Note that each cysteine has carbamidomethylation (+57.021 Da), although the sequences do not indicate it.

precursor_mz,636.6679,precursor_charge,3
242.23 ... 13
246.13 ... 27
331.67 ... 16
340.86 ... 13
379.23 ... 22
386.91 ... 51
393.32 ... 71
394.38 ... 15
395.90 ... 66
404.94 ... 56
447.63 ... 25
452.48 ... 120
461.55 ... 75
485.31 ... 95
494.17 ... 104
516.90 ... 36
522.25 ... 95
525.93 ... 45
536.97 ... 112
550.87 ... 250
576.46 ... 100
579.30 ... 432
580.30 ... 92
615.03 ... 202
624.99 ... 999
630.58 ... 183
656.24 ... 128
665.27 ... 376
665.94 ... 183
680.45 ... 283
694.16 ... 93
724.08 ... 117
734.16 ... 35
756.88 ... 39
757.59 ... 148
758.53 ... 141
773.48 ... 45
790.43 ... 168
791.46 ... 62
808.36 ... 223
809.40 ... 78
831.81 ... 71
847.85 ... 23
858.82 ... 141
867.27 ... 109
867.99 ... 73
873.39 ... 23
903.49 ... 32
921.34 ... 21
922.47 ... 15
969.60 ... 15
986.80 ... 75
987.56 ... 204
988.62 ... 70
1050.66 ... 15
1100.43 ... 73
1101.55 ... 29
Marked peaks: 379.23 -> b7^2+, 393.32 -> y3, 394.38 -> y3 M+1, 404.94 -> y7^2+, 452.48 -> y8-H2O^2+, 461.55 -> y8^2+, 485.31 -> b9-H2O^2+, 494.17 -> b9^2+, 516.90 -> y9-H2O^2+, 522.25 -> y4, 525.93 -> y9^2+, 550.87 -> b10^2+, 576.46 -> y10^2+, 579.30 -> y5, 580.30 -> y5 M+1, 615.03 -> b11^2+, 665.27 -> b12^2+, 680.45 -> y6, 694.16 -> b13^2+, 757.59 -> b7, 790.43 -> y7-H2O, 808.36 -> y7, 809.40 -> y7 M+1, 903.49 -> y8-H2O, 921.34 -> y8, 922.47 -> y8 M+1, 987.56 -> b9, 988.62 -> b9 M+1, 1050.66 -> y9
Top hit: AAMKEILTEIQTGEFAR
Match confidence: confident
Alternative assignments: none
Molecular formula: C83H138N22O27S
Error: -0.2 ppm
Share of listed intensity explained: 55%
Cleavages seen: 8 of 16
Neutral mass: 1906.982 Da
Stretches of unproven order: A1-L7, F15-R17

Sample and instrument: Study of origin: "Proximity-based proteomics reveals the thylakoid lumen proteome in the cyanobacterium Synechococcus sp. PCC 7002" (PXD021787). Species in the dataset: Synechococcus sp. and Picosynechococcus sp. PCC 7002. The sample: strain: PCC 7002; material: cells; medium: A+ medium, 37 °C, continuous light; treatment: biotin-phenol 2.5 mM 30 min then H2O2 10 mM 1 min (APEX2 labelling); extract: streptavidin enrichment of biotinylated proteins, on-bead trypsin digest. Enzyme used for proteolysis: trypsin. MS used: Q Exactive HF-X. MS2 resolution: low (0.5 m/z tolerance).